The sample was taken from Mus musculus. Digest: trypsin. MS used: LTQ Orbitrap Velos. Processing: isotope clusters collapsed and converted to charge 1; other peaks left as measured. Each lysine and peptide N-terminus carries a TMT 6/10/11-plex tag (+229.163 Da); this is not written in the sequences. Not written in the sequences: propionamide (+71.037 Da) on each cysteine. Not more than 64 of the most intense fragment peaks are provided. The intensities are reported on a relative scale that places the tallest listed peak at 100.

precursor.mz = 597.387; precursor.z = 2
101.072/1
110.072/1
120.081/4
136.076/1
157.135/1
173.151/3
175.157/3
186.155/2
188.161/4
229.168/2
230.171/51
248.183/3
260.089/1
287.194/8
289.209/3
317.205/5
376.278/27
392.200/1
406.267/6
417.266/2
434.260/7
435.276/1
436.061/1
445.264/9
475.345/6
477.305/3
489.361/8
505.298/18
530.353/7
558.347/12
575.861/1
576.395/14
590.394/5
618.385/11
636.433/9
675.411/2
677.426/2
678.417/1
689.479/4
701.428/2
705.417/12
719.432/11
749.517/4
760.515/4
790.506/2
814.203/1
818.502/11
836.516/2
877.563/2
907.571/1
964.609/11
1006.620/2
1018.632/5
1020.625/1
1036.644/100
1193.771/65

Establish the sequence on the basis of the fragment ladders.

Since the precursor at m/z 597.387 has charge 2+, its neutral mass is 1192.759 Da.

Stepping through the y ions from the C-terminus, beginning from water plus a proton (19.018):
y1 376.278: +357.260 = K(+229.16)
y2 475.345: +99.067 = V
y3 576.395: +101.050 = T
y4 689.479: +113.084 = L/I
y5 760.515: +71.036 = A
From: last y ion; to: whole peptide (MH+); difference: 433.25 = a gap that may be F + G, after taking off the terminal +229.16 (this step gives no order)

b series, N-terminal end first, starting from the mass of a proton (1.007):
b1 287.194: +286.187 = G with the terminal +229.16
b2 434.260: +147.066 = F
b3 505.298: +71.038 = A
b4 618.385: +113.087 = L/I
b5 719.432: +101.047 = T
b6 818.502: +99.070 = V
Delta (MH+ - H2O - last b): 357.25 = K(+229.16)

The spectrum is assigned to GFAITVK, calculated mass 1192.759 Da. Note that the steps do not separate L from I.

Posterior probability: 0.99
Fragment annotation:
1193.771: p
230.171: intact tag
376.278: y1
505.298: b3
576.395: y3
719.432: b5
818.502: b6
618.385: b4
287.194: b1
434.260: b2
406.267: a2
475.345: y2
590.394: a4
760.515: y5
689.479: y4
120.081: imm(F)
477.305: a3
701.428: b5-H2O
790.506: a6